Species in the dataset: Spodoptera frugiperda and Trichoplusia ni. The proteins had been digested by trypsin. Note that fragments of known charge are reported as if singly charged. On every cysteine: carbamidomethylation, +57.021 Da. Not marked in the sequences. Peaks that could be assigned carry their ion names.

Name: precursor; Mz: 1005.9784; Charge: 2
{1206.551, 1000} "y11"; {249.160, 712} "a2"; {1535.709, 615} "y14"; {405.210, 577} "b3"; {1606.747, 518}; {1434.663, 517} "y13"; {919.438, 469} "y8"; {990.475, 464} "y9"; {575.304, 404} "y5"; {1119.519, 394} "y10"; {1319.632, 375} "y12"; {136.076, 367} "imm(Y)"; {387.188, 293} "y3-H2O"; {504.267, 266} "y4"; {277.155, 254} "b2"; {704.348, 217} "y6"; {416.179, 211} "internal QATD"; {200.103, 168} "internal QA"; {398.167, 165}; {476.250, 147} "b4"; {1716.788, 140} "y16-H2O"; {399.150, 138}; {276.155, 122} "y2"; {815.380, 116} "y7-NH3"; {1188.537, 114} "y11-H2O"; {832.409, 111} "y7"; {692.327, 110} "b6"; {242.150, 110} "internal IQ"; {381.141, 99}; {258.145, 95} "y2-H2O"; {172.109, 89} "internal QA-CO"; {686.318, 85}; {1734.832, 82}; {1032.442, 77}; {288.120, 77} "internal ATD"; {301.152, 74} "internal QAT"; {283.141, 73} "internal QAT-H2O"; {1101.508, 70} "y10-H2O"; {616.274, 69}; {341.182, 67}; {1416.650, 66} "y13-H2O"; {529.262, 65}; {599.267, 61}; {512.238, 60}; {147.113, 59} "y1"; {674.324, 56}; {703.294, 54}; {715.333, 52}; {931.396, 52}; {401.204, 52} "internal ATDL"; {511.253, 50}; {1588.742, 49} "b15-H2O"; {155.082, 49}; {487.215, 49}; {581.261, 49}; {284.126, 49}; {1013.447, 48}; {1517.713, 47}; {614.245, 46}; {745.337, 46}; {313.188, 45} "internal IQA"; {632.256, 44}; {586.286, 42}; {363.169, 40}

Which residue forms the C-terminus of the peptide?
Lysine, written K.

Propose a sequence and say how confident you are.
YIQATDLSEASQEAVEEK (confidence 0.99)

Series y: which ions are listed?
y1, y2, y4, y5, y6, y7, y8, y9, y10, y11, y12, y13 and y14.

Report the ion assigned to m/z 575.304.
For m/z 575.304, the assignment is y5: the last 5 residues (AVEEK), charge 1+.

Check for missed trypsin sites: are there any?
No.

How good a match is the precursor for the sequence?
Expected m/z 1005.9787; deviation -0.3 ppm.